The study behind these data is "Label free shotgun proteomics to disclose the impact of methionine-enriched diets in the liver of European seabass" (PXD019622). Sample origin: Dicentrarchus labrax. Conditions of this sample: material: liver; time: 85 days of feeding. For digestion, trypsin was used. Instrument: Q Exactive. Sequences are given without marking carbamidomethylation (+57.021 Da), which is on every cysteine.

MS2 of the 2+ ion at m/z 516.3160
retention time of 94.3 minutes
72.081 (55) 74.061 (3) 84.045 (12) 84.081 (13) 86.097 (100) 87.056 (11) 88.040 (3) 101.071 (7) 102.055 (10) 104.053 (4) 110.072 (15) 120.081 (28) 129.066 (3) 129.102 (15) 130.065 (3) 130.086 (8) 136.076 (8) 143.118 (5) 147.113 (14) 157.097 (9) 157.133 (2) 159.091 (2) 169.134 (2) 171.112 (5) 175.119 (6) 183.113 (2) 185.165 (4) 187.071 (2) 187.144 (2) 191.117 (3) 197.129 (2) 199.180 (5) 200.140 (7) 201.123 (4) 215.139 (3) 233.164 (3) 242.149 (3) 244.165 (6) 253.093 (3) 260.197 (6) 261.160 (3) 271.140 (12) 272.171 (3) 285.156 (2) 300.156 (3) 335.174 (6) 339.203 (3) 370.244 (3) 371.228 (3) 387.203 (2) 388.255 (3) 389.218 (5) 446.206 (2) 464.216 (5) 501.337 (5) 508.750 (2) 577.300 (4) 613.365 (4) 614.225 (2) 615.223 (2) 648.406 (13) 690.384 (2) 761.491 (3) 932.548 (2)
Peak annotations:
ion	m/z
y1	147.113
y2	260.197
y3	388.255
y4	501.337
y5	648.406
y6	761.491
y8	932.548
b2	157.097
b3	271.140
y1-NH3	130.086
y3-H2O	370.244
y3-NH3	371.228
a2	129.102
int(IF-CO)	233.164
int(LQ)	242.149
int(IF)	261.160
int(GNI)	285.156
int(FLQ)	389.218
Imm-V	72.081
Imm-Q-NH3	84.045
Imm-K-NH3	84.081
Imm-L/I	86.097
Imm-N	87.056
Imm-Q	101.071
Imm-F	120.081
Best candidate: VGNIFLQLK
P(correct): 99%
Formula: C49H82N12O12 | Precursor neutral mass: 1030.617 Da | Stretches of unproven order: none